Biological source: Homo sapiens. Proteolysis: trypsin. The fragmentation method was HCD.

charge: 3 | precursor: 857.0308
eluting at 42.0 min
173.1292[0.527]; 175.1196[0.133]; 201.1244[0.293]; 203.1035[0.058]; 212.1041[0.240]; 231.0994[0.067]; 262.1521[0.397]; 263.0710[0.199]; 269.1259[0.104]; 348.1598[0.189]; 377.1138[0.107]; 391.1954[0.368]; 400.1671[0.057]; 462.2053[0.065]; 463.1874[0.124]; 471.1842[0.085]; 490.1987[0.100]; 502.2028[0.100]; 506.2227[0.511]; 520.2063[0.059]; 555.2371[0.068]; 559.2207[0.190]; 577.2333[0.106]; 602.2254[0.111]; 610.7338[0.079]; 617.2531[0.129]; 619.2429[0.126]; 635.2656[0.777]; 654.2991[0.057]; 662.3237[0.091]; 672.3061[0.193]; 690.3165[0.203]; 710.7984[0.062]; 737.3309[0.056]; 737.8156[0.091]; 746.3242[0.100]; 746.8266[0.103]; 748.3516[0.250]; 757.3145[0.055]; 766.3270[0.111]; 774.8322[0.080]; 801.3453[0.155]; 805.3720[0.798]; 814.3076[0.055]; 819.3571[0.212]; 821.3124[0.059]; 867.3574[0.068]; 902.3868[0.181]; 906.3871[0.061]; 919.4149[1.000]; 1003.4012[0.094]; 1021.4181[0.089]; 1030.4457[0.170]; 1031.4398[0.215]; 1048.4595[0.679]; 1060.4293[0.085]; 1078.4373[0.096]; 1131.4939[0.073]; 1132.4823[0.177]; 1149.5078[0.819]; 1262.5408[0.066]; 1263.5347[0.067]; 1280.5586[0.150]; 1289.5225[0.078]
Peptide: TVM[+15.9949]DGGLESDGPNMTENGLEDESR
Chance of being right: 99%
Modified residues: oxidation on M3
Elemental formula: C100H161N29O46S2
Calculated mass: 2568.0592 Da
Intensity explained: 91%
Species: Homo sapiens
Stretches of unproven order: T1-V2, P12-N13
Labelled peaks: 175.1196: y1 | 262.1521: y2 | 391.1954: y3 | 506.2227: y4 | 635.2656: y5 | 748.3516: y6 | 805.3720: y7 | 919.4149: y8 | 1048.4595: y9 | 1149.5078: y10 | 1280.5586: y11 | 746.3242: y13(2+) | 774.8322: y14(2+) | 201.1244: b2 | 348.1598: b3 | 463.1874: b4 | 520.2063: b5 | 577.2333: b6 | 690.3165: b7 | 819.3571: b8 | 906.3871: b9 | 1021.4181: b10 | 1078.4373: b11 | 617.2531: y5-H2O | 902.3868: y8-NH3 | 1030.4457: y9-H2O | 1031.4398: y9-NH3 | 1131.4939: y10-H2O | 1132.4823: y10-NH3 | 1262.5408: y11-H2O | 737.8156: y13-NH3(2+) | 766.3270: y14-NH3(2+) | 867.3574: y16-NH3(2+) | 502.2028: b5-H2O | 559.2207: b6-H2O | 672.3061: b7-H2O | 801.3453: b8-H2O | 1003.4012: b10-H2O | 1060.4293: b11-H2O | 173.1292: a2 | 662.3237: a7 | 203.1035: int(TE-CO) | 212.1041: int(PN) | 231.0994: int(TE) | 263.0710: int(M[+15.9949]D) | 269.1259: int(GPN) | 377.1138: int(M[+15.9949]DGG) | 400.1671: int(GPNM) | 746.8266: y13(2+) isotope | 1263.5347: y11-H2O isotope